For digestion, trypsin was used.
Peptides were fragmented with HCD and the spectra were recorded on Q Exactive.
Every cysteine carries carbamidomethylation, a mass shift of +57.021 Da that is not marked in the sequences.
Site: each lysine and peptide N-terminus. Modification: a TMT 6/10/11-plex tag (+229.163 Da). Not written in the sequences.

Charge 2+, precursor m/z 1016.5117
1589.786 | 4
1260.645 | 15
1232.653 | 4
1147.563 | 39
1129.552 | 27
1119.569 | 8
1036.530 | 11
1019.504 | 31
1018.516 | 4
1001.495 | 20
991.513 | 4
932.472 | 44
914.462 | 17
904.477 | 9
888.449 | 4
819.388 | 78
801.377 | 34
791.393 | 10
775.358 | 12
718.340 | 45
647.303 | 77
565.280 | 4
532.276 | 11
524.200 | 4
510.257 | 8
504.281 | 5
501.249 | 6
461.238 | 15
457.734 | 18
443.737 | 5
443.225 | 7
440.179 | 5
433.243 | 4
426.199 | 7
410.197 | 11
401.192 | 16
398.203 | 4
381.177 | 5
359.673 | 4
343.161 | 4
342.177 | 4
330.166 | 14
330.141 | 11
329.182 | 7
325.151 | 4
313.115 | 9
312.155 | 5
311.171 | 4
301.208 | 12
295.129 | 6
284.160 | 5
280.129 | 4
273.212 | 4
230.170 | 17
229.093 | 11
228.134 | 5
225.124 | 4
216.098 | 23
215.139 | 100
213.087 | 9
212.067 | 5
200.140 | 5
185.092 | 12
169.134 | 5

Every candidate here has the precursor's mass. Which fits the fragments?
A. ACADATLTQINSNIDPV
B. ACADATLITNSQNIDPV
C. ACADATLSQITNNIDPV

Option C, ACADATLSQITNNIDPV. How many b and y ions does each candidate match? 10 for A, 11 for B and 13 for C.

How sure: secure
What each peak is:
* 185.092 = int(DP-CO)
* 200.140 = int(NI-CO)
* 213.087 = int(DP)
* 215.139 = y2
* 216.098 = int(SQ)
* 228.134 = int(NI)
* 229.093 = int(NN)
* 230.170 = whole tag
* 273.212 = a1
* 301.208 = b1
* 311.171 = int(LSQ-H2O)
* 312.155 = y3-H2O
* 329.182 = int(LSQ)
* 330.141 = int(TNN)
* 330.166 = y3
* 342.177 = int(NNI)
* 343.161 = int(NID)
* 433.243 = a2
* 443.225 = b2-H2O
* 461.238 = b2
* 504.281 = a3
* 532.276 = b3
* 647.303 = b4
* 718.340 = b5
* 791.393 = a6
* 801.377 = b6-H2O
* 819.388 = b6
* 904.477 = a7
* 914.462 = b7-H2O
* 932.472 = b7
* 991.513 = a8
* 1001.495 = b8-H2O
* 1019.504 = b8
* 1119.569 = a9
* 1129.552 = b9-H2O
* 1147.563 = b9
* 1232.653 = a10
* 1260.645 = b10
* 1589.786 = b13